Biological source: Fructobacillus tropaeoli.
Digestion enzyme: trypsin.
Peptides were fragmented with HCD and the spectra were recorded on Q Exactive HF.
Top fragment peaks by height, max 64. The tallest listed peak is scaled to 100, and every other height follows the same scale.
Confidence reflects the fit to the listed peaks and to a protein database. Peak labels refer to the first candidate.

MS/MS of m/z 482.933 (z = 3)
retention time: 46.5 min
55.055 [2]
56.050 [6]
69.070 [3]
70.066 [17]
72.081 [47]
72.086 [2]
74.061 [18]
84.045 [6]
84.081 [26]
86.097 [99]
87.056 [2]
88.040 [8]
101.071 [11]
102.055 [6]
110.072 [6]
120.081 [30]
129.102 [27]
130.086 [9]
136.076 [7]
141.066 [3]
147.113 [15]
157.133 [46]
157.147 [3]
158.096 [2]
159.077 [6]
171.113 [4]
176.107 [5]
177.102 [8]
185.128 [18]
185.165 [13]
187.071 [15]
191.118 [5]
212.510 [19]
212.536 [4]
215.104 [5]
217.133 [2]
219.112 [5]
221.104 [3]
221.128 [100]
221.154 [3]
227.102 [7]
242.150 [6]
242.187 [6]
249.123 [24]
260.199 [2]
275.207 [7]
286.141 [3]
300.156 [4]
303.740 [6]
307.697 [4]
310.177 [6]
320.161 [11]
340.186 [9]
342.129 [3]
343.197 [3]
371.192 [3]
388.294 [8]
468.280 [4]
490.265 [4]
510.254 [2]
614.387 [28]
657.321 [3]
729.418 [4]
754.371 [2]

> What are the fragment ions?
147.113 y1 +K, 74.061 y1++, 275.207 y2 +K, 388.294 y3 +L, 614.387 y5 +PE, 307.697 y5++, 729.418 y6 +D, 249.123 b2 +TF, 320.161 b3 +A, 490.265 b5 +LG, 129.102 y1-H2O, 130.086 y1-NH3, 221.128 a2, 157.133 internal-AL-CO, 159.077 internal-GE-CO, 171.113 internal-LG, 185.128 internal-AL, 187.071 internal-GE, 191.118 internal-FA-CO, 215.104 internal-VD, 219.112 internal-FA, 227.102 internal-PE, 242.150 internal-ALG, 242.187 internal-LK, 286.141 internal-GEV, 300.156 internal-LGE, 340.186 internal-PEL, 342.129 internal-DPE, 371.192 internal-ALGE, 468.280 internal-PELK, 70.066 imm. P, 72.081 imm. V, 84.045 imm. E-H2O, 84.081 imm. K-NH3, 86.097 imm. L/I, 88.040 imm. D, 102.055 imm. E, 120.081 imm. F

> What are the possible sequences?
1. TFALGEVDPELKK (99%)

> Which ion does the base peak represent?
Identity of m/z 221.128: a2 - the first 2 residues (TF), charge 1+, minus CO.